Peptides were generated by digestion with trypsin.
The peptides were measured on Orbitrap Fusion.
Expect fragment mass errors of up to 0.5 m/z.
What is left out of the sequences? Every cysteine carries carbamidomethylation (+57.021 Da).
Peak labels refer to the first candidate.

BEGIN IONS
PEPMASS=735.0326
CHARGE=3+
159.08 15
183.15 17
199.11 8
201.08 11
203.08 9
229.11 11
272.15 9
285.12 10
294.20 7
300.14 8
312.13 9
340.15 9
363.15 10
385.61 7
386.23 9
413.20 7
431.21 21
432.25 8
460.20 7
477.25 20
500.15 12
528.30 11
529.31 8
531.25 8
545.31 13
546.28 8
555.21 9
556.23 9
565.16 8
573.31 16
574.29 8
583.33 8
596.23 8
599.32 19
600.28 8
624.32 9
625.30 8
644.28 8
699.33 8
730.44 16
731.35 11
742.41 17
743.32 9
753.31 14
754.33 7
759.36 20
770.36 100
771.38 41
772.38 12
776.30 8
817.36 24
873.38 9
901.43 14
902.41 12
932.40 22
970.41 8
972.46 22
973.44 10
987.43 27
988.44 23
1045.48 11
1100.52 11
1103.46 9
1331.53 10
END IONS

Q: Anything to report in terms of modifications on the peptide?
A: No, nothing to report.

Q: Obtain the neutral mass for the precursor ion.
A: Applying (m/z − 1.00728) × 3 yields 2202.076 Da.

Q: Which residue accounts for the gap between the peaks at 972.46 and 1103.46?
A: The step is 131.00; methionine (M) has residue mass 131.04 and matches it.

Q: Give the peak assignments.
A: y6 = 770.36, y6 M+1 = 771.38, b8 = 987.43, y8 = 972.46, y3 = 431.21, b6 = 759.36, a2 = 183.15, b6-NH3 = 742.41, b5 = 573.31, Imm-W = 159.08, y7 = 901.43, y6-NH3 = 753.31, y4 = 545.31, b9 = 1100.52, y8 M+1 = 973.44, y11 = 1331.53, b3 = 312.13, b5-NH3 = 556.23, b6-NH3 M+1 = 743.32, y14(2+) = 873.38, b5-H2O = 555.21, y9 = 1103.46, b8-NH3 = 970.41, y3 M+1 = 432.25, y3-H2O = 413.20, y6-NH3 M+1 = 754.33, y6(2+) = 385.61

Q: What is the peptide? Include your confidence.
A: {"PITFNWLDLMAMPQNHFK": "99%"}

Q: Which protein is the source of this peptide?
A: Oxidoreductase, molybdopterin binding (Tery_2603, Q111M6), residues 53 to 70.